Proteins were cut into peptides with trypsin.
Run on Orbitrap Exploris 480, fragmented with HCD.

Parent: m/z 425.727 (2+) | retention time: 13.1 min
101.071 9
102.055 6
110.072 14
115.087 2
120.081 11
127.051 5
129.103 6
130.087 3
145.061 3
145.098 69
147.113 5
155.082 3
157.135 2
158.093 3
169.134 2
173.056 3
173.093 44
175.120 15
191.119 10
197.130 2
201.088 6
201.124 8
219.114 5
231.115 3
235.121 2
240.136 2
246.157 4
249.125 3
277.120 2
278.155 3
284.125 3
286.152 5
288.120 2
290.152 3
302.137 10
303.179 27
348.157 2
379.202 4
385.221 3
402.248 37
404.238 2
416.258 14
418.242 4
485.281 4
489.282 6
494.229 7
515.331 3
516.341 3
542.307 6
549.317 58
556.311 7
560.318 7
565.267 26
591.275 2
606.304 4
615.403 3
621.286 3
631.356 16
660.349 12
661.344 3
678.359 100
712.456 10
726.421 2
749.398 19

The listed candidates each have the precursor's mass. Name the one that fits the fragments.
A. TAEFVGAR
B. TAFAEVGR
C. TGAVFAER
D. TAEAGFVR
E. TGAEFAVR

Answer: A
Tally of matched b and y ions: 9 for A, 4 for B, 2 for C, 6 for D and 2 for E.

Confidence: firm
Ions assigned:
mz,ion
175.120,y1+
246.157,y2+
303.179,y3+
402.248,y4+
549.317,y5+
678.359,y6+
749.398,y7+
173.093,b2+
302.137,b3+
158.093,y1-NH3+
286.152,y3-NH3+
385.221,y4-NH3+
660.349,y6-H2O+
155.082,b2-H2O+
284.125,b3-H2O+
145.098,a2+
201.088,internal AE
249.125,internal EF-CO
277.120,internal EF
348.157,internal AEF
102.055,Imm-E
120.081,Imm-F
Likely interfering peptide: AFAAAGVSR, 2+, precursor 425.24. Ions: b2+ 219.114, b3+ 290.152, y4+ 418.242, y5+ 489.282, y6+ 560.318, y7+ 631.356